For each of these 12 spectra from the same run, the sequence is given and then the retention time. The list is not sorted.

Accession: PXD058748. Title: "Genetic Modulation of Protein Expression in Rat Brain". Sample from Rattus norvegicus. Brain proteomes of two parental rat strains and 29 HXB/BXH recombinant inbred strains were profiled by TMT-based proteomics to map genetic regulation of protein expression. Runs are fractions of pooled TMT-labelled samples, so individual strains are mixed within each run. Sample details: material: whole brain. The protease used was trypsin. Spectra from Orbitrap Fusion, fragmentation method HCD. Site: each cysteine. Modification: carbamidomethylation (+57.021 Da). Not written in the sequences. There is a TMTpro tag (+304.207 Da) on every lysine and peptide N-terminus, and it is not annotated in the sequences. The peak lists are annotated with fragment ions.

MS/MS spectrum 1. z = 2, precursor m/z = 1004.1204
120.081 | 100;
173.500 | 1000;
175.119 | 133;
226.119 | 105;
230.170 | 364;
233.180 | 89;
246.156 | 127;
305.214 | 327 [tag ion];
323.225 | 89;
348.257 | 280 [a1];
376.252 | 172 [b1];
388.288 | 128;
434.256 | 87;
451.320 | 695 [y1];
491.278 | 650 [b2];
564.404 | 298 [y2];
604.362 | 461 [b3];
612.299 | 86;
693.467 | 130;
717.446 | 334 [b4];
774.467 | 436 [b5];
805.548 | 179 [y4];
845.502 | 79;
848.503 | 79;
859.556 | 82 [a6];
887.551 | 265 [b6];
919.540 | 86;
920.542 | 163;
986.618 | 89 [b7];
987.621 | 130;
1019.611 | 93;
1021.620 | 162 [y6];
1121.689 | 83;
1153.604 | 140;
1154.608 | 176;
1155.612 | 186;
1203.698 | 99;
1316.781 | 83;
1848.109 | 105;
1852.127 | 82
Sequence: ADLLGIVSELQLK
Reliability: 0.99
Retention time: 99.8 min

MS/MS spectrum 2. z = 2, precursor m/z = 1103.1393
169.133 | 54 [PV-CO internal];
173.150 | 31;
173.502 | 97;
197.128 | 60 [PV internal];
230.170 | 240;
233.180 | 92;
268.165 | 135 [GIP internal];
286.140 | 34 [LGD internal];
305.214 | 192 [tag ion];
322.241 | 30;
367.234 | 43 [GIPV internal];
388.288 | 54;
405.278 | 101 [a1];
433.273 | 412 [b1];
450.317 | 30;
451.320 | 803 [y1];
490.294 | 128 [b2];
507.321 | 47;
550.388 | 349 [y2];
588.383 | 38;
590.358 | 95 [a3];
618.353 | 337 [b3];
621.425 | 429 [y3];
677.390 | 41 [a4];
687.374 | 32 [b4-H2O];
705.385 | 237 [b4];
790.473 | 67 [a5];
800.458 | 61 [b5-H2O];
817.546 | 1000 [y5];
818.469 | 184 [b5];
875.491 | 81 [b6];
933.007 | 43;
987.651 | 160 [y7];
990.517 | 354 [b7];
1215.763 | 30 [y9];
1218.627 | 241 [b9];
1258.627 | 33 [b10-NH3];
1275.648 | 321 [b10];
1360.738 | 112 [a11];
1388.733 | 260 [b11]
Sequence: QGQSLGDLDGIPVAVK
Reliability: 0.99
Retention time: 84.4 min

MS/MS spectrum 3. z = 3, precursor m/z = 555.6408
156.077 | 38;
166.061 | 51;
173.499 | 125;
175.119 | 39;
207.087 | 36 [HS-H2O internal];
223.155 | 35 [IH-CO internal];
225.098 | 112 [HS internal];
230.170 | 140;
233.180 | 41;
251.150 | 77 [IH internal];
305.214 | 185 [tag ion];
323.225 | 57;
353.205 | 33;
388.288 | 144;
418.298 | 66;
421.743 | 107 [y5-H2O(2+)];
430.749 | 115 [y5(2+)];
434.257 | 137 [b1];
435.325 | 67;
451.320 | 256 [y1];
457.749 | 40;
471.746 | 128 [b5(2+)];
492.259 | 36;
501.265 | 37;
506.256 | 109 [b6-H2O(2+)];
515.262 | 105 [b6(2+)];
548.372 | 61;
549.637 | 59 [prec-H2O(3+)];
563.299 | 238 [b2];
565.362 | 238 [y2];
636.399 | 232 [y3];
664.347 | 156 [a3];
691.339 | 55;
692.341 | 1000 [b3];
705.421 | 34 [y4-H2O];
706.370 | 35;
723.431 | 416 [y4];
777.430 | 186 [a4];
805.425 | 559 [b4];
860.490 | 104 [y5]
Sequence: EEEIHSANK
Reliability: 0.99
Retention time: 17.9 min

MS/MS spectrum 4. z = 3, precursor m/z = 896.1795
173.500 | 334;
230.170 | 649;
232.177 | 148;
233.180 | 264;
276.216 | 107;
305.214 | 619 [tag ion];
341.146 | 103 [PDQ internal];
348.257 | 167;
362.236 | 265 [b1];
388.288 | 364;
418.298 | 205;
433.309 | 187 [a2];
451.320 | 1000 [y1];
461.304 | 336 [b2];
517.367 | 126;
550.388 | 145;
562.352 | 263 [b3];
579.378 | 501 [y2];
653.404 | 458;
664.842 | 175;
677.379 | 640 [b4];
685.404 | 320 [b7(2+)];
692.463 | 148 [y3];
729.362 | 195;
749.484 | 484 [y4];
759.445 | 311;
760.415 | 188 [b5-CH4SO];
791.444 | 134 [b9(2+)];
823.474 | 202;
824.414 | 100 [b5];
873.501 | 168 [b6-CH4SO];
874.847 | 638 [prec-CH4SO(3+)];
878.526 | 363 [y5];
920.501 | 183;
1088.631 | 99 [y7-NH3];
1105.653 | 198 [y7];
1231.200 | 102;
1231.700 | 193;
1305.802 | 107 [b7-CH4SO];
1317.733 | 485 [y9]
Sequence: GVTDM(ox)IKPDQVEGIQK
Reliability: 0.99
Retention time: 56.8 min

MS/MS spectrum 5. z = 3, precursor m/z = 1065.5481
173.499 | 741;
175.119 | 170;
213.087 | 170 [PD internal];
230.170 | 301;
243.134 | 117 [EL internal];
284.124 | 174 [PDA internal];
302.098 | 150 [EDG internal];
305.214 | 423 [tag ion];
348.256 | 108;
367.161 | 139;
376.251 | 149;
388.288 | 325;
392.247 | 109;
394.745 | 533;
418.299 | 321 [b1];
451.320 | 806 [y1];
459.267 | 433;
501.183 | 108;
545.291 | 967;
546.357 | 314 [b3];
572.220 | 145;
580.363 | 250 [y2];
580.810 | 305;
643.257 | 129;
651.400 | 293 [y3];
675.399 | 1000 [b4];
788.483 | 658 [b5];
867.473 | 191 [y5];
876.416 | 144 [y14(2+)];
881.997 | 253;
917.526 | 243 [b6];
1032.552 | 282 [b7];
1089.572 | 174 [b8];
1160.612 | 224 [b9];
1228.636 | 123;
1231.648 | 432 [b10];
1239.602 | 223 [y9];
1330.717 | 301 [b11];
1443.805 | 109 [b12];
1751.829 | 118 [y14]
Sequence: LGAELEDGAAVLPDATQGGEESEAEK
Reliability: 0.99
Retention time: 86.2 min

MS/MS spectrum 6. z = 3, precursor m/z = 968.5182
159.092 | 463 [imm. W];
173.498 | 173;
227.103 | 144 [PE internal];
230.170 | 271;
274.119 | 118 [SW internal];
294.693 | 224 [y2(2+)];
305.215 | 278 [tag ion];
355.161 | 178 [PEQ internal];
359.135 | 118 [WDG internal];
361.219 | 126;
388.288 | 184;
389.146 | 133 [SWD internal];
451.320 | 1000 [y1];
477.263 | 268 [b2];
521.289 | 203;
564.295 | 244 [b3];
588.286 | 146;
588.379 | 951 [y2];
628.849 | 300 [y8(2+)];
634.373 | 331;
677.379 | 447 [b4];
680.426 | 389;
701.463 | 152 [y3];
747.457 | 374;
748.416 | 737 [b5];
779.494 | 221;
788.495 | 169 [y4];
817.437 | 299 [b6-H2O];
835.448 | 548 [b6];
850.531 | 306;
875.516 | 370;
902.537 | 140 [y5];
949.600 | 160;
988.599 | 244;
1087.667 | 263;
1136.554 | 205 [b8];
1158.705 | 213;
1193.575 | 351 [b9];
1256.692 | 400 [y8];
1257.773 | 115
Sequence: GDSLASWDGILDLPEQNSIHK
Reliability: 0.99
Retention time: 93.1 min

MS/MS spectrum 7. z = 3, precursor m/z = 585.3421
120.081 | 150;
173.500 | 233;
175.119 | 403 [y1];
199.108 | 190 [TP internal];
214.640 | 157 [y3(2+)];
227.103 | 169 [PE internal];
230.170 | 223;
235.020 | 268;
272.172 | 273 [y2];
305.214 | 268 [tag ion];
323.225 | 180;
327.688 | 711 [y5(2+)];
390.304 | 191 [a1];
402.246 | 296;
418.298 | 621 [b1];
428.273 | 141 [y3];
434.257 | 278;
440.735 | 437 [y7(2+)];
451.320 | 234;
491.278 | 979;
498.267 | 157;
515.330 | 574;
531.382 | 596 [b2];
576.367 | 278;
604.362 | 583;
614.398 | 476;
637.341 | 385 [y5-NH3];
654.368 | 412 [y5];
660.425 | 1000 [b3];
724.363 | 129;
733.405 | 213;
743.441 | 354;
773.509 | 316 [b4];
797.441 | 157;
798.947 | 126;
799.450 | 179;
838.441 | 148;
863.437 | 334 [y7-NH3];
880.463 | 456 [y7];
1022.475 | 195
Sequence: ILELTPEPERPR
Reliability: 0.99
Retention time: 59.1 min

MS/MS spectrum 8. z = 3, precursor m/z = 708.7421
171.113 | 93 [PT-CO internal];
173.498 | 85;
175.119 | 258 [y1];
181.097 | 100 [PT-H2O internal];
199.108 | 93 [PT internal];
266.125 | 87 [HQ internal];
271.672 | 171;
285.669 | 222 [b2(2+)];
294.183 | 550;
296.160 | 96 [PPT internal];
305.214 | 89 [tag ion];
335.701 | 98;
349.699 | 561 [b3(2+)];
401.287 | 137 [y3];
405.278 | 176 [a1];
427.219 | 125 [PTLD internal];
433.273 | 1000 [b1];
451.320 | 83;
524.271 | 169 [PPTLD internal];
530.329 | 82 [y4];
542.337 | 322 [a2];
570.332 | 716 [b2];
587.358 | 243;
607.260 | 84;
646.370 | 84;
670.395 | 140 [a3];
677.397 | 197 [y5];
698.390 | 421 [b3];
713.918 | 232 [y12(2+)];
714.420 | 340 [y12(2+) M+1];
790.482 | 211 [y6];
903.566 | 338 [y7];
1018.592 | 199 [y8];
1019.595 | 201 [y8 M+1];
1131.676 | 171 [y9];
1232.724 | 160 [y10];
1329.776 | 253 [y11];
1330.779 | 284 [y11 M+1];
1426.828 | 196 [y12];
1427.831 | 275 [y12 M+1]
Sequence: QHQPPTLDLLFELLR
Reliability: 0.99
Retention time: 100.7 min

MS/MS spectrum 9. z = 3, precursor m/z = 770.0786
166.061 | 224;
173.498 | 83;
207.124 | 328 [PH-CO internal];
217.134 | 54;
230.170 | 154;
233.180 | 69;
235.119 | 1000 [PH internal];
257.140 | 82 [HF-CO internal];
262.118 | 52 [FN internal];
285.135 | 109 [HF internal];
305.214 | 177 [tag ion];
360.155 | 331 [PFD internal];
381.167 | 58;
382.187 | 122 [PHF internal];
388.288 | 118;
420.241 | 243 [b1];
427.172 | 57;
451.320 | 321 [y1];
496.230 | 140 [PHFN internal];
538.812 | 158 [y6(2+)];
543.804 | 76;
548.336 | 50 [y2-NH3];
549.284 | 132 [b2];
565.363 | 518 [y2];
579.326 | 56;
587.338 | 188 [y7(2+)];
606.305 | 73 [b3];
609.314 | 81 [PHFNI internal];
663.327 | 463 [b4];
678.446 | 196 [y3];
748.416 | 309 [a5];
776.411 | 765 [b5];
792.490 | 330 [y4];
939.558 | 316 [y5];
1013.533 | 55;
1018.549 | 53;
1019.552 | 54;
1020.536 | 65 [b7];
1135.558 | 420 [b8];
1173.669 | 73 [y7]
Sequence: DEGGLPFDPHFNINK
Reliability: 0.99
Retention time: 83.8 min

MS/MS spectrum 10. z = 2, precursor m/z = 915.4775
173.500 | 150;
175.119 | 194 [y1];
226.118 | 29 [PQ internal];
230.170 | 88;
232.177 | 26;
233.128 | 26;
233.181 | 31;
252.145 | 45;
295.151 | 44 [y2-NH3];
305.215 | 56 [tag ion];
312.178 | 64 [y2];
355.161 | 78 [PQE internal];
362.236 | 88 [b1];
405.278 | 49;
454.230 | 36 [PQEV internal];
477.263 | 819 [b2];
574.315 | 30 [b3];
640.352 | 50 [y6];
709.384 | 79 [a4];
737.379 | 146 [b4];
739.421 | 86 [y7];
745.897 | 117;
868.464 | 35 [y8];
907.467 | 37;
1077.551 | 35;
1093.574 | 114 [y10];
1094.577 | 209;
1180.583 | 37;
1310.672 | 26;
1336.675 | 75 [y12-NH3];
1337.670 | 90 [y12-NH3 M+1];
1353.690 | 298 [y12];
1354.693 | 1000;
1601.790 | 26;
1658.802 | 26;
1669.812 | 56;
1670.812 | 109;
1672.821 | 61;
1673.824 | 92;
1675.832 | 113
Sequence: GDPYPQEVGATVHR
Reliability: 0.99
Retention time: 27.8 min

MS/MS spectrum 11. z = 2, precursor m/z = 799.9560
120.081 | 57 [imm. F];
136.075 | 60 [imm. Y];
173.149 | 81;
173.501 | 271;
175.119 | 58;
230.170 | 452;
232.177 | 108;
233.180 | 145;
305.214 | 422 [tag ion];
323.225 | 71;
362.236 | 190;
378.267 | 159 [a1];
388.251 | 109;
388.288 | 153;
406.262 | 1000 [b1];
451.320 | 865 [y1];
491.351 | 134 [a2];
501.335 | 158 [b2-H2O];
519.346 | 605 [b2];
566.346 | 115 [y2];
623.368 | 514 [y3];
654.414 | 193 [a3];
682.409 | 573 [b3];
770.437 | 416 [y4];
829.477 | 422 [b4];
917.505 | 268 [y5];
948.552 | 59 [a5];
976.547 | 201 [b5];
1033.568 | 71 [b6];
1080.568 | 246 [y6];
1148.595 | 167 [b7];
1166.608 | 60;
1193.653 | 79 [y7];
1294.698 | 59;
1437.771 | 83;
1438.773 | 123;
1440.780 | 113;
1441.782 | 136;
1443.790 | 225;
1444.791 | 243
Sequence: TIYFFGDK
Reliability: 0.99
Retention time: 82.0 min

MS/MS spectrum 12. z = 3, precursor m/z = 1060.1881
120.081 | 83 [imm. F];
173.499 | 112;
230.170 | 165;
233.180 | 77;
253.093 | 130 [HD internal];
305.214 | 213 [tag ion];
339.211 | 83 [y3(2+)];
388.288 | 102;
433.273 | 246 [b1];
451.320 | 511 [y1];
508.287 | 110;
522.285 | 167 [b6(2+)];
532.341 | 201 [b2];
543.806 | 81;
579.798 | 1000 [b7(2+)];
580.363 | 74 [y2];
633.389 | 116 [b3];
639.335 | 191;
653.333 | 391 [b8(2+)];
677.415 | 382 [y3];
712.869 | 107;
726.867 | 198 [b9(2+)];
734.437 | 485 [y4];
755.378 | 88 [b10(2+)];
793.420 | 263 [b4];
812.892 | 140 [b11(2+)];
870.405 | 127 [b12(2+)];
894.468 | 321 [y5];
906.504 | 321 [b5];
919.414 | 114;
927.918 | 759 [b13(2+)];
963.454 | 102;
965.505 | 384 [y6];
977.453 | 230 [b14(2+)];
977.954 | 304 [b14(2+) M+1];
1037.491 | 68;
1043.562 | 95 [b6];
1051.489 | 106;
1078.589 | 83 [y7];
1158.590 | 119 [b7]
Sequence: QVTCLHDFFGDDDVFIACGPEK
Reliability: 0.99
Retention time: 92.3 min